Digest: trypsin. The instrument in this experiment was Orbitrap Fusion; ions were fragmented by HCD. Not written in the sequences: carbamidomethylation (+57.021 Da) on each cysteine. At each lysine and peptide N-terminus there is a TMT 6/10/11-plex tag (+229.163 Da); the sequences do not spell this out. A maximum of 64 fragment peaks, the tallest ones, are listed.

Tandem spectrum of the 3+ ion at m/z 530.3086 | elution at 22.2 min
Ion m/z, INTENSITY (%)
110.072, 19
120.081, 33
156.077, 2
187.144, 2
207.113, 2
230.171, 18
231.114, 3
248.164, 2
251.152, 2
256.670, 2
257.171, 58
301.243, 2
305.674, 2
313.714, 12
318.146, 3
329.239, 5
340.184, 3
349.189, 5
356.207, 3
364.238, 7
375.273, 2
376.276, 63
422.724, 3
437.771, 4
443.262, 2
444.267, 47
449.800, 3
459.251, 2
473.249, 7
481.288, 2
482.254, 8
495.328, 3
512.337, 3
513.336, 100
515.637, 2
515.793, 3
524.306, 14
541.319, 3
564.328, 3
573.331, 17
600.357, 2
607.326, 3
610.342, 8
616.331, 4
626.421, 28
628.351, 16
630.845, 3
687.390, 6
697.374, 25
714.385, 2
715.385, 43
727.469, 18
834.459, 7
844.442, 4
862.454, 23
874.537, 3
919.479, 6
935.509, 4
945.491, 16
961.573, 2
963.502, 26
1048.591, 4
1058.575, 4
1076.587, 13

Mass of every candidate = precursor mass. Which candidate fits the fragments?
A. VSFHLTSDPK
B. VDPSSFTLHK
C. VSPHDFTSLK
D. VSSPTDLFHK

B, namely VDPSSFTLHK. b and y ions with a match: 4 for A, 23 for B, 5 for C and 8 for D.

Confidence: very high
Interpreted peaks:
- 376.28: y1
- 513.34: y2
- 257.17: y2++
- 626.42: y3
- 313.71: y3++
- 727.47: y4
- 364.24: y4++
- 874.54: y5
- 437.77: y5++
- 961.57: y6
- 481.29: y6++
- 1048.59: y7
- 573.33: y8++
- 630.85: y9++
- 329.24: b1
- 444.27: b2
- 541.32: b3
- 628.35: b4
- 715.39: b5
- 862.45: b6
- 963.50: b7
- 1076.59: b8
- 607.33: b9++
- 495.33: y2-H2O
- 564.33: y8-H2O++
- 610.34: b4-H2O
- 697.37: b5-H2O
- 844.44: b6-H2O
- 945.49: b7-H2O
- 1058.58: b8-H2O
- 301.24: a1
- 600.36: a4
- 687.39: a5
- 834.46: a6
- 935.51: a7
- 524.31: precursor-H2O+++
- 251.15: internal LH
- 110.07: imm. H
- 120.08: imm. F
- 230.17: intact tag